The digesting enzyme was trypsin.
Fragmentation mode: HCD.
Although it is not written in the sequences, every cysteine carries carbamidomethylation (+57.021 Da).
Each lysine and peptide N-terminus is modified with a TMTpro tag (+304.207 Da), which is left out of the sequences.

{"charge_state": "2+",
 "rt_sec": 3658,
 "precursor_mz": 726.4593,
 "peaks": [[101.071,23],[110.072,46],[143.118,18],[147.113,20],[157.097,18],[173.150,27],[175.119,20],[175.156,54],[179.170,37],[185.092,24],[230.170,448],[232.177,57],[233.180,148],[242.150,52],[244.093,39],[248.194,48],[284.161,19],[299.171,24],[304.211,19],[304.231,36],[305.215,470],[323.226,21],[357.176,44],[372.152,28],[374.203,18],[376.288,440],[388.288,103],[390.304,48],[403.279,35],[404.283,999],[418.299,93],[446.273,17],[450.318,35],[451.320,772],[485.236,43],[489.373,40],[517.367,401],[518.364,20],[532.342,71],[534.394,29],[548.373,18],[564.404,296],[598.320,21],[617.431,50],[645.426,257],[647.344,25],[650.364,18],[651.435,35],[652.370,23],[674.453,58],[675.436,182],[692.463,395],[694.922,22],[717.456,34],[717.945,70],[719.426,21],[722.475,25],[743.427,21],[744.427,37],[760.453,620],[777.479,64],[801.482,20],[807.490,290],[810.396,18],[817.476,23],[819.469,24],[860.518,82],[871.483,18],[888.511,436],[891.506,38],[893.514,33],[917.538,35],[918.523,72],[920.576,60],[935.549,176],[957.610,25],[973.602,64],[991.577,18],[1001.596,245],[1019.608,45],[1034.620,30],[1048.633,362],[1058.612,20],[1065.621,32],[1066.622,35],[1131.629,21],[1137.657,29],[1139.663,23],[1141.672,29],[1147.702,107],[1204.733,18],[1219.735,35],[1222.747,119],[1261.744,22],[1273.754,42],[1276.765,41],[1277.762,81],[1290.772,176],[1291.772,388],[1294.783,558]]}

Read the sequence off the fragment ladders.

For precursor m/z 726.4593 and charge 2+: neutral mass 1450.904 Da.

For the y series, read from the C-terminus and start from water plus a proton (19.018):
y1 451.320: +432.302 = K(+304.21)
y2 564.404: +113.084 = L/I
y3 692.463: +128.059 = Q
y4 807.490: +115.027 = D
y5 935.549: +128.059 = Q
y6 1048.633: +113.084 = L/I
From the last y ion to the intact peptide (MH+): 403.28 = V with the terminal +304.21

Here is the b series, read from the N-terminus and starting from a proton (1.007):
b1 404.283: +403.276 = V with the terminal +304.21
b2 517.367: +113.084 = L/I
b3 645.426: +128.059 = Q
b4 760.453: +115.027 = D
b5 888.511: +128.058 = Q
b6 1001.596: +113.085 = L/I
What is left from the last b ion to MH+ less water: 432.30 = K(+304.21)

The peptide assignment is VLQDQLK, for which the calculated mass is 1450.900 Da. These steps cannot tell L from I.

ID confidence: confident
Assigned peaks:
immonium Q: 101.07
int. LQ: 242.15
int. QD: 244.09
intact tag: 305.22
int. LQD: 357.18
int. QDQ: 372.15
a(1): 376.29
b(1): 404.28
y(1): 451.32
int. LQDQ: 485.24
a(2): 489.37
b(2): 517.37
y(2): 564.40
a(3): 617.43
b(3): 645.43
y(3)-H2O: 674.45
y(3)-NH3: 675.44
y(3): 692.46
p-H2O(2+): 717.46
p-NH3(2+): 717.95
b(4)-NH3: 743.43
b(4): 760.45
y(4): 807.49
a(5): 860.52
b(5)-NH3: 871.48
b(5): 888.51
y(5)-H2O: 917.54
y(5)-NH3: 918.52
y(5): 935.55
a(6): 973.60
b(6): 1001.60
y(6): 1048.63